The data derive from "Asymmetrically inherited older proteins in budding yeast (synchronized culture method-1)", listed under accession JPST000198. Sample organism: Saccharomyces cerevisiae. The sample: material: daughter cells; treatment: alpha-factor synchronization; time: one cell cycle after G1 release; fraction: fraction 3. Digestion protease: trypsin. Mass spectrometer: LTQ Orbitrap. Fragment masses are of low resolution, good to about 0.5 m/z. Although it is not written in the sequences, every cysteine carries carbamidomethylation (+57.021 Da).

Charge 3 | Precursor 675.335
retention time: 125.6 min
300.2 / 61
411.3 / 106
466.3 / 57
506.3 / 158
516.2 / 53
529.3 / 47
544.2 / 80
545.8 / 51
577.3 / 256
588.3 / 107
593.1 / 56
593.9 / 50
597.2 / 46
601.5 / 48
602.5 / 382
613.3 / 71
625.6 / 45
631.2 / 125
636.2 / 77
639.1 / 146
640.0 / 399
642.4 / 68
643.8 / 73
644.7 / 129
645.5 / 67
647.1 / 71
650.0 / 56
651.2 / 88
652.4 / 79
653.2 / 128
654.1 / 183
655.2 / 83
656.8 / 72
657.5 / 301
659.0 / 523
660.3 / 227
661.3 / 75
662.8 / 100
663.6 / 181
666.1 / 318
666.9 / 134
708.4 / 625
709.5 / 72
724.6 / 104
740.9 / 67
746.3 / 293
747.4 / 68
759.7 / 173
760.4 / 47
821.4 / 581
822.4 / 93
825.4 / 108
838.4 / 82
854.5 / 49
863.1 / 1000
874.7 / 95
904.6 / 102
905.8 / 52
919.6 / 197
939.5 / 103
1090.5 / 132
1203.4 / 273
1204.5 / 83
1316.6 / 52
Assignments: 506.3 = y4, 577.3 = y5 +A, 708.4 = y6 +M, 821.4 = y7 +I, 411.3 = y7^2, 640.0 = y11^2, 740.9 = y13^2 +MA, 863.1 = y15^2 +PF, 919.6 = y16^2 +L, 300.2 = b3 +GEL, 544.2 = b5 +PF, 746.3 = b7 +MA, 1090.5 = b10 +TEN, 545.8 = b10^2, 1203.4 = b11 +I, 602.5 = b11^2, 1316.6 = b12 +I, 659.0 = b12^2, 724.6 = b13^2 +M, 759.7 = b14^2 +A, 825.4 = b15^2 +M, 874.7 = b16^2 +V, 939.5 = b17^2 +E, 650.0 = b12-18^2, 709.5 = y6 M+1, 747.4 = b7 M+1, 822.4 = y7 M+1, 1204.5 = b11 M+1
Best hit: GELPFMATENIIMAMVEK
Estimated confidence: 0.99
Other candidates: none found
Calculated monoisotopic mass: 2022.9828 Da
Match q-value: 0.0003
Stretches of unproven order: G1-E2, P4-F5, M6-A7, T8-N10